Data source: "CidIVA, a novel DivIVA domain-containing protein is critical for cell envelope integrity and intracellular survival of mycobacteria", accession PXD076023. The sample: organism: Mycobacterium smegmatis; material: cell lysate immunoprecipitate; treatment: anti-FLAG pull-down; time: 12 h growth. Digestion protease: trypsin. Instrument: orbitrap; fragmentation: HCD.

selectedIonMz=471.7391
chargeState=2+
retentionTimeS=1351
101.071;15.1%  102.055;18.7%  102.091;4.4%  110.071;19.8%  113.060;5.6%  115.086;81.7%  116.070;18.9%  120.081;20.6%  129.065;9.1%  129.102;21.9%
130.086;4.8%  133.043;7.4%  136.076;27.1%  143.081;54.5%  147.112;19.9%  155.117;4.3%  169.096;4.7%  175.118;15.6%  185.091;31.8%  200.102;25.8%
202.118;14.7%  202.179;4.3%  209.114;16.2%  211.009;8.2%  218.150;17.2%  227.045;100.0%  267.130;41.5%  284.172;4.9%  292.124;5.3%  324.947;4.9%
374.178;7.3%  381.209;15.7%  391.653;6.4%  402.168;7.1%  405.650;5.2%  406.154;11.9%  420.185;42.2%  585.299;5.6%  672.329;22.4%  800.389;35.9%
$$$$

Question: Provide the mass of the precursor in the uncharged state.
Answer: 941.464 Da, where the mass equals 2 times (m/z − 1.00728).

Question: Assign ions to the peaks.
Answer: 101.071: int(AG-28); 115.086: a2; 120.081: immonium F; 129.065: int(AG); 129.102: y1-18; 130.086: y1-17; 136.076: immonium Y; 143.081: b2; 147.112: y1; 200.102: b3; 218.150: y2; 381.209: y3; 585.299: y5; 672.329: y6; 800.389: y8

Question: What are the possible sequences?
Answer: AAGASGFYAK 0.99